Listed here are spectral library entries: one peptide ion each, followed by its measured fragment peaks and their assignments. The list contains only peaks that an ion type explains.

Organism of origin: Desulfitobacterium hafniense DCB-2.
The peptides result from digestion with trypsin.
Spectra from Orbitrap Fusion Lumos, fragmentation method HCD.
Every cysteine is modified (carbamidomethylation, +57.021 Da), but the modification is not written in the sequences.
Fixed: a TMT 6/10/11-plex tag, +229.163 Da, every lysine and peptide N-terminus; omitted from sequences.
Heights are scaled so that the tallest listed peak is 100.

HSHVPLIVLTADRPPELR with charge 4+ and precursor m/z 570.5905
110.072 44 imm H
175.120 34 y1
183.150 75 int. PL-CO
185.166 16 int. IV-CO
211.145 79 int. PL
213.161 11 int. IV
230.172 19 cleaved tag
287.161 22 b3-H2O²⁺
288.205 71 y2
296.166 61 b3²⁺
324.230 35 int. PLI
345.700 16 b4²⁺
367.232 42 b1
384.232 37 y6²⁺
423.299 14 int. VPLI
436.254 16 b2-H2O
454.265 60 b2
527.789 15 y9²⁺
563.329 31 a3
573.314 19 b3-H2O
584.331 26 y10²⁺
591.324 100 b3
611.355 46 y5
633.866 46 y11²⁺
690.403 70 y12²⁺
746.950 34 y13²⁺
750.430 11 y6-NH3
767.456 13 y6
795.477 99 y14²⁺
936.494 13 y8-NH3
1037.543 25 y9-NH3
1150.627 19 y10-NH3
1249.695 11 y11-NH3
ID confidence: 99%

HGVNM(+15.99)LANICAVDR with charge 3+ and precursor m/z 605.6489
110.072 15 imm H
175.120 38 y1
230.172 15 cleaved tag
232.077 9 int. CA
262.087 7 int. NM(+15.99)
262.165 7 b3²⁺
273.121 7 y2-NH3
319.187 100 b4²⁺
331.146 7 int. CAV
367.232 13 b1
383.700 6 b5-H2O²⁺
389.217 6 y3
392.705 74 b5²⁺
424.254 24 b2
460.254 15 y4
495.328 10 a3
523.323 28 b3
620.286 37 y5
637.366 43 b4
720.404 10 b5-CH4SO
733.370 17 y6
784.402 14 b5
830.388 7 y7-NH3
847.414 43 y7
918.451 33 y8
1031.535 10 y9
ID confidence: 99%